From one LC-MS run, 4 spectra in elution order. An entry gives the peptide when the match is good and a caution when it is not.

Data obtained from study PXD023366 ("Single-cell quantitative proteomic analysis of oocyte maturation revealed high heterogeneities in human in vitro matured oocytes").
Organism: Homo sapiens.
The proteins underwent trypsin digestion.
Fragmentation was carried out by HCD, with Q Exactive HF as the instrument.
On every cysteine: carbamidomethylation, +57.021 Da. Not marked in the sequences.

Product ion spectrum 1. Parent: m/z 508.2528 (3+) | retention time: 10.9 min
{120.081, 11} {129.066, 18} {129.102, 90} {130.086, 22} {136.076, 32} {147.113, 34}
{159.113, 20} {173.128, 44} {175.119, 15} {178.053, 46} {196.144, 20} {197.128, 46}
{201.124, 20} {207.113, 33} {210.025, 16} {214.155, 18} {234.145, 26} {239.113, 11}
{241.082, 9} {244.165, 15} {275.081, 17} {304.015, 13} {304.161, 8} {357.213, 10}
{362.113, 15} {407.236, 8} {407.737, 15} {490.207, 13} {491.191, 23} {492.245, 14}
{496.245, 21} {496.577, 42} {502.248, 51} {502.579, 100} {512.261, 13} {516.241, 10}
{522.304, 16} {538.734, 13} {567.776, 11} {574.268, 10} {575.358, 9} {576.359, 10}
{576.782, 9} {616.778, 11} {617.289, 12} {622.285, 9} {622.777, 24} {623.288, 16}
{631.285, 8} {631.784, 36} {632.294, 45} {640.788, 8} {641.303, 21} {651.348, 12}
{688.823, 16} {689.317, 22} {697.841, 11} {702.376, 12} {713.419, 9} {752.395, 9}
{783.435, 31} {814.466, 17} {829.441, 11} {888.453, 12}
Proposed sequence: QIEELKGQEVSPK with a calcium ion in place of two protons (+37.947 Da); the site is not settled (90%)
Protein match: Ubiquitin carboxyl-terminal hydrolase isozyme L1 (UCHL1, P09936) | Location: 66-78
Annotation: 502.579 (precursor-NH3 3+), 129.102 (y1-H2O), 502.248 (precursor-H2O 3+), 632.294 (y11-H2O 2+), 631.784 (b11-NH3 2+), 147.113 (y1), 130.086 (y1-NH3), 641.303 (y11 2+), 214.155 (a2), 688.823 (b12 2+), 244.165 (y2), 538.734 (b9-NH3 2+), 512.261 (y9 2+), 567.776 (y10-H2O 2+), 697.841 (y12 2+), 576.782 (y10 2+), 631.285 (b11-H2O 2+)

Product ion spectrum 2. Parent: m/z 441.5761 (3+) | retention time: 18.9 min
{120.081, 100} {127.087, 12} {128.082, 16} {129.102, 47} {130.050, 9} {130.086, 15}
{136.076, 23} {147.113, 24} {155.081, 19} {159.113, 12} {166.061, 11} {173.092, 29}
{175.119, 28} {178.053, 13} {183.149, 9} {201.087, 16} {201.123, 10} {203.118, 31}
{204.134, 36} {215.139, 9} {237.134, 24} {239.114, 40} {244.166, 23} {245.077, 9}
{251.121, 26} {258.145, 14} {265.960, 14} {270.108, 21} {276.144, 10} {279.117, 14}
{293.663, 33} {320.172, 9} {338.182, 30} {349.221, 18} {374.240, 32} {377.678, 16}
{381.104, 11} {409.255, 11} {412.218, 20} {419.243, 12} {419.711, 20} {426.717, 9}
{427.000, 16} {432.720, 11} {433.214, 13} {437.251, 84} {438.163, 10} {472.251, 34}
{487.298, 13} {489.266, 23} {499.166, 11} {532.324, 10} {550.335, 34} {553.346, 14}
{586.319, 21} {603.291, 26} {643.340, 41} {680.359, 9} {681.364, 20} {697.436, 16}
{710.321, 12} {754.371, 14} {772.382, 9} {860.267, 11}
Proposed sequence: HTVVLEGPDGIGK with an M+1 precursor (99%)
Share of listed intensity explained: 42% | Protein match: NACHT, LRR and PYD domains-containing protein 9 (NLRP9, Q7RTR0) | Location: 146-158 | Stretches of unproven order: H1-T2
Annotation: 437.251 (b4), 129.102 (y1-H2O), 643.340 (y7), 239.114 (b2), 204.134 (y2), 550.335 (b5), 293.663 (y6 2+), 374.240 (y4), 338.182 (b3), 147.113 (y1), 489.266 (y5), 586.319 (y6), 270.108 (internal-GPD), 130.086 (y1-NH3), 754.371 (y8-H2O), 419.243 (b4-H2O), 159.113 (y3 2+), 409.255 (a4), 532.324 (b5-H2O), 320.172 (b3-H2O), 772.382 (y8)

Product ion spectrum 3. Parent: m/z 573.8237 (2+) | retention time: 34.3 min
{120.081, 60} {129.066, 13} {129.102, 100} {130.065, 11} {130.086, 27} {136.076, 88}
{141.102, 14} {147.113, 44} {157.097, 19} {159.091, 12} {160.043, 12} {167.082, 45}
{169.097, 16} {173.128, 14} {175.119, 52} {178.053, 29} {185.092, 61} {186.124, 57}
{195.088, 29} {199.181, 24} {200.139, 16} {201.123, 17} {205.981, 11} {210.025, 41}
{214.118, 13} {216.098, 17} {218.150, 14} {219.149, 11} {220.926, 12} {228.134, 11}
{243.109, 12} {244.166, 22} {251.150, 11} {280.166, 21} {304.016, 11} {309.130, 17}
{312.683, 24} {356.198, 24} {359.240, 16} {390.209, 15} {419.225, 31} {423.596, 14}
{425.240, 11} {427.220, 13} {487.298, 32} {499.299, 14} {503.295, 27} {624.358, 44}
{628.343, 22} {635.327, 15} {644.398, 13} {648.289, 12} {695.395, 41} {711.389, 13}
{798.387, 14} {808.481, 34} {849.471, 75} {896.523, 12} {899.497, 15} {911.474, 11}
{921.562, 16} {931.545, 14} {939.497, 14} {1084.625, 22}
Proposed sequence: TNSSLAELIAK (70%); other (30%)
Annotation: 129.102 (y1-H2O), 147.113 (y1), 130.086 (y1-NH3), 216.098 (b2), 201.123 (y2-NH3), 200.139 (y2-H2O), 931.545 (y9), 218.150 (y2), 644.398 (y6)

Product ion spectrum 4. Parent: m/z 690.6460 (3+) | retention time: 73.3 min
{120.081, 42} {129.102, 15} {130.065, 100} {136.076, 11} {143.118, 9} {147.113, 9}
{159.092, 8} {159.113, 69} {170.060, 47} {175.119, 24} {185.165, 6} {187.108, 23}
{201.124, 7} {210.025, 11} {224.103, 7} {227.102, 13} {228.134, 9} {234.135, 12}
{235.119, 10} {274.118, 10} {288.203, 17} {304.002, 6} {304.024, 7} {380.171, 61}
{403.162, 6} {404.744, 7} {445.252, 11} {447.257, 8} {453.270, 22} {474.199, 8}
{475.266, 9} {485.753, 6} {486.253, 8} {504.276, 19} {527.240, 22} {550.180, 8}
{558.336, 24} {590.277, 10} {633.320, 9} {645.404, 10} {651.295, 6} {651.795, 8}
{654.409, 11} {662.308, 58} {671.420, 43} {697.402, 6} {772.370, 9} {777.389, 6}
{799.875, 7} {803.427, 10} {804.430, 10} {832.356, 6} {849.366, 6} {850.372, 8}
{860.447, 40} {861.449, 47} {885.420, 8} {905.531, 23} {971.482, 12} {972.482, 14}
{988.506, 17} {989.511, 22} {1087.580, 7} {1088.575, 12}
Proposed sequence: DWPELQDDIPHILAQAR, carrying an iron(III) ion in place of three protons (+52.911 Da) at an undetermined site (40%); other (60%)
Annotation: 671.420 (y6), 558.336 (y5), 175.119 (y1), 905.531 (y8), 453.270 (y8 2+), 445.252 (y4), 590.277 (y15 3+), 274.118 (a2), 651.795 (y11 2+ isotope), 159.092 (immonium W), 404.744 (y7 2+), 651.295 (y11 2+)